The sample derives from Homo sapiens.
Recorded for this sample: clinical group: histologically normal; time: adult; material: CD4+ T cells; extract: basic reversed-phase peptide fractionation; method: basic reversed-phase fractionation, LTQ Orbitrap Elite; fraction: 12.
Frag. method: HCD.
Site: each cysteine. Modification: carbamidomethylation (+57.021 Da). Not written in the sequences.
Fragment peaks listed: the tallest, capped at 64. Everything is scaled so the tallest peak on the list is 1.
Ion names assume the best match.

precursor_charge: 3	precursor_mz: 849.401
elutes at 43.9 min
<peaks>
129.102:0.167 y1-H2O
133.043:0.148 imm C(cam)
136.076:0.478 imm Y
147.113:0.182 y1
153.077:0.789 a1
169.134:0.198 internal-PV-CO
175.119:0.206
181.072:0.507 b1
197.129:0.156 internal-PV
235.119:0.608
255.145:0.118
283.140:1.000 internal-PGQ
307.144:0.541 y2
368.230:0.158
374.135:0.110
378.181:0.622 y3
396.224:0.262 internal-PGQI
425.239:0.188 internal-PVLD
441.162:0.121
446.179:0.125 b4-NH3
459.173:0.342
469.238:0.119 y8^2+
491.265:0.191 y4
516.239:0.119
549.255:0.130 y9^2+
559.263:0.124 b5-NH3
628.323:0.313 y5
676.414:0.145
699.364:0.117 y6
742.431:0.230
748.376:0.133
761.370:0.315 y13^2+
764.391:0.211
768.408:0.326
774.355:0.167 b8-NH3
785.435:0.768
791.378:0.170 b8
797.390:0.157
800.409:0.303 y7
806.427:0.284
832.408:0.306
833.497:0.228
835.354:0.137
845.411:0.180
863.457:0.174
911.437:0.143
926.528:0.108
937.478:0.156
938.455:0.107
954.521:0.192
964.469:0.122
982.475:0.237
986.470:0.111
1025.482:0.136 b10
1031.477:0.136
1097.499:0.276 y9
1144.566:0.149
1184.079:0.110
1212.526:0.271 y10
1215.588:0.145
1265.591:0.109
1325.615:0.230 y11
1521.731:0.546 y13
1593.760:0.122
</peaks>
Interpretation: [Carbamyl]-HPGQISAGYAPVLDCHTAHIACK
How sure: probable, 90%
Bonds covered: 14 of 22
Protein match: Elongation factor 1-alpha 1 (EEF1A1, P68104)
Position in protein: 349-371
Species: Homo sapiens
Measured neutral mass: 2545.181 Da
Stretches of unproven order: P2-G8, Y9-A10, P11-V12